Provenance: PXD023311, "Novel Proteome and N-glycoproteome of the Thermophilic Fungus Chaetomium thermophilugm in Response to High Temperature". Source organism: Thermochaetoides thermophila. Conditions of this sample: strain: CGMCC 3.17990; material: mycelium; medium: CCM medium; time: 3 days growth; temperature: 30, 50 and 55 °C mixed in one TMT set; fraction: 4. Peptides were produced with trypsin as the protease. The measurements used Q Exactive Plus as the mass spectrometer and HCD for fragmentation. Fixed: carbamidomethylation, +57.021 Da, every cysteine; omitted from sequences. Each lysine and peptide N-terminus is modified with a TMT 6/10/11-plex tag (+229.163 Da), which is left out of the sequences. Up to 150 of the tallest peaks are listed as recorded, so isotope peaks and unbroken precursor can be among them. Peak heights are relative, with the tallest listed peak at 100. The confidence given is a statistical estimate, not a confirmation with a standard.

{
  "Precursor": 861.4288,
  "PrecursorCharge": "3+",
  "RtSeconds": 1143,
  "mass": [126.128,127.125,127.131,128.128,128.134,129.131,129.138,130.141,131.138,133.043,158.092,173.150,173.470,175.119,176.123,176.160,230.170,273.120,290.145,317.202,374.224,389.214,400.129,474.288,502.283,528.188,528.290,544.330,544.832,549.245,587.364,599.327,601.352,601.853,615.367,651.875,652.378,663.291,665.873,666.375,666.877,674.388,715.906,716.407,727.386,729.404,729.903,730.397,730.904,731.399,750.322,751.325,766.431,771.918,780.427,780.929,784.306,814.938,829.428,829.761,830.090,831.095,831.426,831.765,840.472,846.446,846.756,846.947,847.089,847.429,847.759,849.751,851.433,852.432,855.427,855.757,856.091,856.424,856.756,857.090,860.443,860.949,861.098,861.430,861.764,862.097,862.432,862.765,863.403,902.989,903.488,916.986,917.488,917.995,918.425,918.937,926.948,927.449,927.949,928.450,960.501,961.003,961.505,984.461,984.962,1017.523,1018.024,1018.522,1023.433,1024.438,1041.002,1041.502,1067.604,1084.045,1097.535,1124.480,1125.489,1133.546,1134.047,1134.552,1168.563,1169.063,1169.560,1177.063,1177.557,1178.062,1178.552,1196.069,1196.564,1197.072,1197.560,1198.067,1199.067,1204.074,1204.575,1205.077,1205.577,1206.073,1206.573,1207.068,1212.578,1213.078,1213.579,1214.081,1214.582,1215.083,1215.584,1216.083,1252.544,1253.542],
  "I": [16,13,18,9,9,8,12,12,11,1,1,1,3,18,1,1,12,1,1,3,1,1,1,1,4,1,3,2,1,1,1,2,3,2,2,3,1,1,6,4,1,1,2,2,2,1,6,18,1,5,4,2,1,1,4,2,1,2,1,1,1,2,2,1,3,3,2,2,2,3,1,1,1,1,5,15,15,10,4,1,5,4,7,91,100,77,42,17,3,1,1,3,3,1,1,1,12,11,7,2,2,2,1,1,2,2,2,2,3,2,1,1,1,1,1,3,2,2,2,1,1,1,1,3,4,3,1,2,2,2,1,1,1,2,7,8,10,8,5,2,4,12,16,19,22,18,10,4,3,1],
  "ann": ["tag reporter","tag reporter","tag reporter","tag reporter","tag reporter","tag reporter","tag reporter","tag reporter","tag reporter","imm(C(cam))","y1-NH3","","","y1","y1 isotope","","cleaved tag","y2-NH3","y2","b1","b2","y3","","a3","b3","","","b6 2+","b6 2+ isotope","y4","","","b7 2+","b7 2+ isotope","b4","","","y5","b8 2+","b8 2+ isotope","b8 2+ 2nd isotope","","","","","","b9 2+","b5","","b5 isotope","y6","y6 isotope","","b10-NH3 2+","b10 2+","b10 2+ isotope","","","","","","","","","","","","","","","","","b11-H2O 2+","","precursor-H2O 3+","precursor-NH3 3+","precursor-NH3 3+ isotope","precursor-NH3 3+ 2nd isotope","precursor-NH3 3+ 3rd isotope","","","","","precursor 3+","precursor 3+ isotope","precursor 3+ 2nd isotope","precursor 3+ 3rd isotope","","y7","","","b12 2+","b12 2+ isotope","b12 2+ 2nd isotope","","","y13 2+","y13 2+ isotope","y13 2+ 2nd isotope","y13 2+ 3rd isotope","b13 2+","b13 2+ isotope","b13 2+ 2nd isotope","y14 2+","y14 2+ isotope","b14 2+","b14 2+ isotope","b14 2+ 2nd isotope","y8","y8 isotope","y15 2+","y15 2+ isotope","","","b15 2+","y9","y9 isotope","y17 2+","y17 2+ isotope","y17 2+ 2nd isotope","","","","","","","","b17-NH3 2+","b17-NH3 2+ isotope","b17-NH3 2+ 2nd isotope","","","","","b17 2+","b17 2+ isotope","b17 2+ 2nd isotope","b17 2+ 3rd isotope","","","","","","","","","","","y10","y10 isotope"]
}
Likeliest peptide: SGQLDKNEQTCLSNCVDR
How sure: near certain
PTMs: only the fixed ones
Chemical formula: C98[13C]8H178N30[15N]2O38S2
Share of listed intensity explained: 75%
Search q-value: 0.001
From protein: Mitochondrial import inner membrane translocase subunit (CTHT_0023640, G0S506)
Protein's organism: Chaetomium thermophilum
Measured neutral mass: 2581.265 Da
Order taken from the database: none